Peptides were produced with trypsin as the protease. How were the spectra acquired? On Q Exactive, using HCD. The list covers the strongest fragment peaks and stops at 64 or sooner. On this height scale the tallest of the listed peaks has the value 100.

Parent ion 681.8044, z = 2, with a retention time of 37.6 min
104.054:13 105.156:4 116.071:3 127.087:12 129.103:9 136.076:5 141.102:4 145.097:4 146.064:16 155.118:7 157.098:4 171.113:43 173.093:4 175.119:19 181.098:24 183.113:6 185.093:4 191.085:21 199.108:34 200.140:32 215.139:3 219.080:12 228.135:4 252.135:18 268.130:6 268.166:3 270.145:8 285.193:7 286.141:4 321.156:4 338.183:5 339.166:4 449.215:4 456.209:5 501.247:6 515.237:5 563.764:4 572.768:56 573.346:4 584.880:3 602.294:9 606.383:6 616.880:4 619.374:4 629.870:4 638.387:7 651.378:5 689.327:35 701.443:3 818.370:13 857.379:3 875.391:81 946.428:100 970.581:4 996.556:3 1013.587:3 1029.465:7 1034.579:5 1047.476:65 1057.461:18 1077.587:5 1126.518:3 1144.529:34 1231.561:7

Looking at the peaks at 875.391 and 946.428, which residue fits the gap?
Measured gap 71.037 versus residue mass 71.037: a match to alanine (A).

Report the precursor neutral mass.
First m/z − 1.00728, then × 2: 1361.594 Da.

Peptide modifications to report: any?
None.

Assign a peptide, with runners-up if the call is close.
MSPTAGESTYYR
Probability correct: 99%

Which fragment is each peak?
- 104.054: imm. M
- 136.076: imm. Y
- 145.097: internal TA-CO
- 157.098: internal SP-CO
- 171.113: internal PT-CO
- 173.093: internal TA
- 175.119: y1
- 181.098: internal PT-H2O
- 185.093: internal SP
- 191.085: a2
- 199.108: internal PT
- 219.080: b2
- 252.135: internal PTA-H2O
- 268.130: internal SPT-H2O
- 270.145: internal PTA
- 286.141: internal SPT
- 321.156: y2-NH3
- 338.183: y2
- 456.209: internal PTAGE
- 501.247: y3
- 515.237: y9-H2O^2
- 563.764: y10-H2O^2
- 572.768: y10^2
- 602.294: y4
- 689.327: y5
- 818.370: y6
- 857.379: y7-H2O
- 875.391: y7
- 946.428: y8
- 1029.465: y9-H2O
- 1047.476: y9
- 1126.518: y10-H2O
- 1144.529: y10
- 1231.561: y11

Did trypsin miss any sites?
None.